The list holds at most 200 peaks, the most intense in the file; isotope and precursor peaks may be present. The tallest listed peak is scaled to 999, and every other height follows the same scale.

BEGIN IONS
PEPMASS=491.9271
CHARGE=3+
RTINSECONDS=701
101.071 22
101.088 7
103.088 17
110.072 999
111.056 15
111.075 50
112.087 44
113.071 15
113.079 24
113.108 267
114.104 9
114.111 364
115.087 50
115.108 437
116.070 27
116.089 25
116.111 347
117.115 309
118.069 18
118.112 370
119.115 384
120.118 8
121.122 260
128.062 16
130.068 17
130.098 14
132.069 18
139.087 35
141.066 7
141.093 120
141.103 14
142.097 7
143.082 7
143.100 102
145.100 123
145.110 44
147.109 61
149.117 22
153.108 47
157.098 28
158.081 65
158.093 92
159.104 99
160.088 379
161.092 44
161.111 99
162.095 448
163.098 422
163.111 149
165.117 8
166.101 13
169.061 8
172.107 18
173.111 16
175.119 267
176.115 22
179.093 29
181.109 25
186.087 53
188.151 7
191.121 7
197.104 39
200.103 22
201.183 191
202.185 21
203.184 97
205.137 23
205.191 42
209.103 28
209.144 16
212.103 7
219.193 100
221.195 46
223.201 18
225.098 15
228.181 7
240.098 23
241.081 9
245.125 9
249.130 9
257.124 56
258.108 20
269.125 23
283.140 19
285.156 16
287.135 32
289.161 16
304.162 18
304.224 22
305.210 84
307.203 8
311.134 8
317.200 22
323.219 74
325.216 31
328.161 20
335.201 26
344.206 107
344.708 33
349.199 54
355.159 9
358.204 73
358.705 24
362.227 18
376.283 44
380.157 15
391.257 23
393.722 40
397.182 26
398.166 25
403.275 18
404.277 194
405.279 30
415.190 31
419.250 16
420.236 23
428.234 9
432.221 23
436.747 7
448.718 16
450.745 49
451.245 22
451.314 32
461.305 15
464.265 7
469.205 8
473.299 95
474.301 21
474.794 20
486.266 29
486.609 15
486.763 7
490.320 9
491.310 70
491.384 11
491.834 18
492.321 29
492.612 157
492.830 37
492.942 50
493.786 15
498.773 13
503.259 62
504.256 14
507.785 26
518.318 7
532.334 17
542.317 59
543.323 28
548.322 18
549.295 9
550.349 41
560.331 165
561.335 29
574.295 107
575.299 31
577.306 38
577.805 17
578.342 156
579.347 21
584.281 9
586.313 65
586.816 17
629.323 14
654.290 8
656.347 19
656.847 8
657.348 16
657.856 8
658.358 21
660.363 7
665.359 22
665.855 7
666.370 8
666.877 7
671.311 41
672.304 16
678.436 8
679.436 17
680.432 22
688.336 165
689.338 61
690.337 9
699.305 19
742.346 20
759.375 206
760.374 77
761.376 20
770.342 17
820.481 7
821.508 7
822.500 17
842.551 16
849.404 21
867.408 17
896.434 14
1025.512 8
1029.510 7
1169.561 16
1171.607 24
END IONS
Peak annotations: 175.119 y1; 304.162 y2; 432.221 y3; 503.259 y4; 574.295 y5; 688.336 y6; 759.375 y7; 896.434 y8; 448.718 y8^2; 404.277 b1; 578.342 b3; 358.204 b4^2; 393.722 b5^2; 450.745 b6^2; 486.266 b7^2; 158.093 y1-17; 287.135 y2-17; 415.190 y3-17; 671.311 y6-17; 742.346 y7-17; 473.299 b2-18; 560.331 b3-18; 349.199 b4-18^2; 1025.512 b8-17; 577.306 b9-17^2; 376.283 a1; 550.349 a3; 115.087 int(AA-28); 143.082 int(AA); 172.107 int(AQ-28); 181.109 int(HA-28); 186.087 int(AN); 197.104 int(SH-28); 200.103 int(AQ); 209.103 int(HA); 225.098 int(SH); 240.098 int(QE-18); 257.124 int(ANA); 258.108 int(QE); 328.161 int(ANAA); 101.071 imm(Q); 110.072 imm(H); 112.087 imm(R-17); 113.108 reporter; 114.104 reporter; 114.111 reporter; 115.108 reporter; 116.111 reporter; 117.115 reporter; 118.112 reporter; 119.115 reporter; 120.118 reporter; 121.122 reporter; 111.075 imm(H) M+1; 358.705 b4^2 M+1; 405.279 b1 M+1; 451.245 b6^2 M+1; 474.301 b2-18 M+1; 486.763 b7^2 M+1; 561.335 b3-18 M+1; 575.299 y5 M+1; 577.805 b9-17^2 M+1; 579.347 b3 M+1; 689.338 y6 M+1; 690.337 y6 M+2; 760.374 y7 M+1; 761.376 y7 M+2
Proposed peptide: [iTRAQ8plex]-VSSHANAAQER (confidence 0.99)
Intensity explained: 57%
Protein match: Caveolae-associated protein 3 (CAVIN3, Q969G5)
Taxon: Homo sapiens
Observed mass: 1472.759 Da

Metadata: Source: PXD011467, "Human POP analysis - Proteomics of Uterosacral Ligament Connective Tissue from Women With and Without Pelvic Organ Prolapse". The biological material was derived from Homo sapiens. The digesting enzyme was trypsin. The instrument was Q Exactive.